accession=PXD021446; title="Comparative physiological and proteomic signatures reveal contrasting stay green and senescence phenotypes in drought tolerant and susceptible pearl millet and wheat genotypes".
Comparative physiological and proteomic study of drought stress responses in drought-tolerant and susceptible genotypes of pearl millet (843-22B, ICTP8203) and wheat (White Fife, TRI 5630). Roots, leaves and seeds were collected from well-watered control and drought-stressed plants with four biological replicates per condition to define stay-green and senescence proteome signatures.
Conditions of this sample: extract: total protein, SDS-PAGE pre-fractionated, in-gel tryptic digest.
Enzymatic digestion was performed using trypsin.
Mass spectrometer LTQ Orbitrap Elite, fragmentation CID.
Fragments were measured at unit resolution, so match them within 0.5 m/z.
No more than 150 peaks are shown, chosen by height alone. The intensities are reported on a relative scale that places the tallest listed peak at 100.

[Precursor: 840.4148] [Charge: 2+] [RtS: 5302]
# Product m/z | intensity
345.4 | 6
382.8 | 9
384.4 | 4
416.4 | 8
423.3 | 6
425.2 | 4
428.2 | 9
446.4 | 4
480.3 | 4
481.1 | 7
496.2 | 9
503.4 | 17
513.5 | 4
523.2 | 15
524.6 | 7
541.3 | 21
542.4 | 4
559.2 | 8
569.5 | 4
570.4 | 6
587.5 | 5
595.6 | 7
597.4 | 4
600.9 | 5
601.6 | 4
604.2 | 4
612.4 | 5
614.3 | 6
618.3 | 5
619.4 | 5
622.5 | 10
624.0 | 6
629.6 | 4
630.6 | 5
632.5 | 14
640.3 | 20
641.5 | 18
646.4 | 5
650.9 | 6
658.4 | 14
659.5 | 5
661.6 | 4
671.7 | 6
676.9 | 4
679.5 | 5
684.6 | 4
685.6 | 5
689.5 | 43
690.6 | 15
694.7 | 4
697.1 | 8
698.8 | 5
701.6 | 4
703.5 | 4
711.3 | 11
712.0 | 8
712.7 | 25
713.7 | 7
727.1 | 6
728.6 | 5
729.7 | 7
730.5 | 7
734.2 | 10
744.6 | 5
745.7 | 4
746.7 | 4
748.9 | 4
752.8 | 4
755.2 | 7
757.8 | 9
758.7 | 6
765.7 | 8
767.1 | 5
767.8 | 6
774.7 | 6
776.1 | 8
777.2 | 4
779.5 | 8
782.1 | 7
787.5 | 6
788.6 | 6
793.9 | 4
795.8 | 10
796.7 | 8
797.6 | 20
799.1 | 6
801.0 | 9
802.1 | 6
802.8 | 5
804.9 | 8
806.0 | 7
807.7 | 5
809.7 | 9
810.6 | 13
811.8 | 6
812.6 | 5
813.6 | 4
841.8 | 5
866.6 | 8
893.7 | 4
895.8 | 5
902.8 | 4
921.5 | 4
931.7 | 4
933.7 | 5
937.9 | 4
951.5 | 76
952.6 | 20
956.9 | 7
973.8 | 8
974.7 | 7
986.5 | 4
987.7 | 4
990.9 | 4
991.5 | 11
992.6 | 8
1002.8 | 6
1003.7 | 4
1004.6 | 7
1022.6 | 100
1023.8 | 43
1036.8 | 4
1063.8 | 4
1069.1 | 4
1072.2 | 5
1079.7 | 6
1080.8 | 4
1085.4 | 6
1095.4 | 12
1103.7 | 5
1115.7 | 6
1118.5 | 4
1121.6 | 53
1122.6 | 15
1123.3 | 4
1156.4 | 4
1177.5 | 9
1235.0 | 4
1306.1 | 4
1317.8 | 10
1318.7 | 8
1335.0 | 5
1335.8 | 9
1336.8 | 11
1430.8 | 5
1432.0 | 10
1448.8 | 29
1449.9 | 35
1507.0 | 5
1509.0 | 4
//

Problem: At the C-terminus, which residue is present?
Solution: Arginine (R)

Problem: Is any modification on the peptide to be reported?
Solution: None.

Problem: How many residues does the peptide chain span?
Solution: 16 residues in total.

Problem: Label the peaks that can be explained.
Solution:
mz,ion
416.4,y4
503.4,y5 +S
632.5,y6 +E
689.5,y7 +G
951.5,y9 +DF
1022.6,y10 +A
1121.6,y11 +V
1335.8,y13 +TL
658.4,b6
991.5,b9 +ADF
1448.8,b14
1004.6,y10-H2O
428.2,b4-H2O
541.3,b5-H2O
1430.8,b14-H2O
701.6,a7
659.5,b6 isotope
690.6,y7 isotope
952.6,y9 isotope
992.6,b9 isotope
1023.8,y10 isotope
1122.6,y11 isotope

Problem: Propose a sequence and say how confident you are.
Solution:
1. NTETLVADFGESAIGR	0.99

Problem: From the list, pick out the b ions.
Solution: b6, b9 and b14.